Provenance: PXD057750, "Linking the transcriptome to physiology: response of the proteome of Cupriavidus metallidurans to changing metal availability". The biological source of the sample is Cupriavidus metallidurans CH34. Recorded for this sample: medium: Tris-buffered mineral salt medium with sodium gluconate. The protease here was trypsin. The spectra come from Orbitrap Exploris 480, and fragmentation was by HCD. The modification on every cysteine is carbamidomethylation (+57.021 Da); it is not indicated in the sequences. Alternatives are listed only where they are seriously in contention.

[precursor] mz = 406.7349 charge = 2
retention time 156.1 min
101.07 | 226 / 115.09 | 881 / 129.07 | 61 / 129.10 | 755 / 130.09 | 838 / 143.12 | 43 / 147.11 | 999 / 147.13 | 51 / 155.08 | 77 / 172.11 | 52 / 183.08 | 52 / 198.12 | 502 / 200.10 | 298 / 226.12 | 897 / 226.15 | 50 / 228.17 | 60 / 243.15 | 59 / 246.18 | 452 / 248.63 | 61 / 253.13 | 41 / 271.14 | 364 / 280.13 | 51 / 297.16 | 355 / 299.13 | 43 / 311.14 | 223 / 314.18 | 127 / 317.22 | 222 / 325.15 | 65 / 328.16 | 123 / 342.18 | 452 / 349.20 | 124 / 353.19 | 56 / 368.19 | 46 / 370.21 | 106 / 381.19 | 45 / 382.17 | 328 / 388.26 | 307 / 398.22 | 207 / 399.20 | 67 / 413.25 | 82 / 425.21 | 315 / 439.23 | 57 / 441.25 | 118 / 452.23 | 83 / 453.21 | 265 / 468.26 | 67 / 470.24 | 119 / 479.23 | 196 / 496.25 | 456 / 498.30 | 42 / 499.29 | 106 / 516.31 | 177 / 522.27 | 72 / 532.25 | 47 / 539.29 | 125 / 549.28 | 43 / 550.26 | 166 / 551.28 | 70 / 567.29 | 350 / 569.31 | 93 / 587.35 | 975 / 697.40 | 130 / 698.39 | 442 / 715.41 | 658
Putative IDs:
1. PQAQAAVK (99%)
Modified residues: none
Chemical formula: C35H61N11O11
Precursor error: +0.1 ppm
Explained intensity: 76%
Bond coverage: 7 of 7
Peptide ends: one end was not made by the enzyme
Stretches of unproven order: none
Fragment ions: 101.07 Imm-Q | 129.10 y1-H2O | 130.09 y1-NH3 | 147.11 y1 | 172.11 internal QA-CO | 198.12 a2 | 200.10 internal QA | 226.12 b2 | 228.17 y2-H2O | 246.18 y2 | 271.14 internal AQA | 280.13 b3-NH3 | 297.16 b3 | 317.22 y3 | 328.16 internal QAQ | 342.18 internal AQAA | 370.21 internal QAAV | 388.26 y4 | 398.22 prec-NH3++ | 399.20 internal QAQA | 425.21 b4 | 468.26 a5 | 479.23 b5-NH3 | 496.25 b5 | 499.29 y5-NH3 | 516.31 y5 | 539.29 a6 | 549.28 b6-H2O | 550.26 b6-NH3 | 567.29 b6 | 587.35 y6 | 698.39 y7-NH3 | 715.41 y7